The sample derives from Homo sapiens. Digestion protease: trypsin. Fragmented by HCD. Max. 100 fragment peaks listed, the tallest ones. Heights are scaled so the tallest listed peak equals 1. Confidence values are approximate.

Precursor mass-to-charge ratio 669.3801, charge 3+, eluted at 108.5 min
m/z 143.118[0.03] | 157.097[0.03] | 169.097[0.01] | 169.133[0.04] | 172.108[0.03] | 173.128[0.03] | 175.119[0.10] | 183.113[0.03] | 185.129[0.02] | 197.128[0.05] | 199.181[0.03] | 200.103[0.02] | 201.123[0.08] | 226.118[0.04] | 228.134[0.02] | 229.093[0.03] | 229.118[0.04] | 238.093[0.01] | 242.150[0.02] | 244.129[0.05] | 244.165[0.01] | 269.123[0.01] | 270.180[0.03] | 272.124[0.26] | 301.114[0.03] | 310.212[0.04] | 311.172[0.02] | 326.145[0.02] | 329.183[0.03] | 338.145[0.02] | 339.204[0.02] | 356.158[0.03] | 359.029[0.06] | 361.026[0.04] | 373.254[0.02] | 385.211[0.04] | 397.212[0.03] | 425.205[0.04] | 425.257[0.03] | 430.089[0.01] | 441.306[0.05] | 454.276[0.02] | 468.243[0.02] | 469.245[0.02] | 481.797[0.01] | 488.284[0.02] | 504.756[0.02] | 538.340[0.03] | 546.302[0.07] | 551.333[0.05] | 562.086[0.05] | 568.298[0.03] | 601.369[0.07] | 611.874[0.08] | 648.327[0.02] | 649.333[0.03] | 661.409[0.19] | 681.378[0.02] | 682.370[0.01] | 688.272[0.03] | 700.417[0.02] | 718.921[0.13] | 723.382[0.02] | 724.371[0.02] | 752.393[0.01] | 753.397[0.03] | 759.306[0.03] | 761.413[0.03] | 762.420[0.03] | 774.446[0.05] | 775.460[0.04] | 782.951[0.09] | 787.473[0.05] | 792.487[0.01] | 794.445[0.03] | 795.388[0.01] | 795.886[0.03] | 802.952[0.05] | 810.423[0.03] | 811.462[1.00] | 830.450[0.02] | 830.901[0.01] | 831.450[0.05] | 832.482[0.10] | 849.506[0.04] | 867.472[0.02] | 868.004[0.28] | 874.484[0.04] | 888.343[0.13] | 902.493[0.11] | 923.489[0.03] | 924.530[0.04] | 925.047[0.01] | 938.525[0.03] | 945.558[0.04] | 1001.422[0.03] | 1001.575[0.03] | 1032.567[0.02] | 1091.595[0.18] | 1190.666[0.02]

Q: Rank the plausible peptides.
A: (+43.01)-DLLGQDVFLIGPPGPLRR
P(correct): 0.99

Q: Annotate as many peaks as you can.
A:
| m/z | ion |
|---|---|
| 175.119 | y1 |
| 244.129 | a2 |
| 272.124 | b2 |
| 301.114 | int(GQD) |
| 385.211 | b3 |
| 425.257 | y8^2 |
| 481.797 | y9^2 |
| 538.340 | y10^2 |
| 611.874 | y11^2 |
| 661.409 | y12^2 |
| 718.921 | y13^2 |
| 775.460 | y7-NH3 |
| 782.951 | y14^2 |
| 792.487 | y7 |
| 802.952 | y15-NH3^2 |
| 811.462 | y15^2 |
| 832.482 | y8-NH3 |
| 849.506 | y8 |
| 868.004 | y16^2 |
| 945.558 | y9-NH3 |

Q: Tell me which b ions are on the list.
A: b2 and b3.

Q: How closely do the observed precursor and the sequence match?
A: The m/z should be 669.3776 in theory, so the error is +3.8 ppm.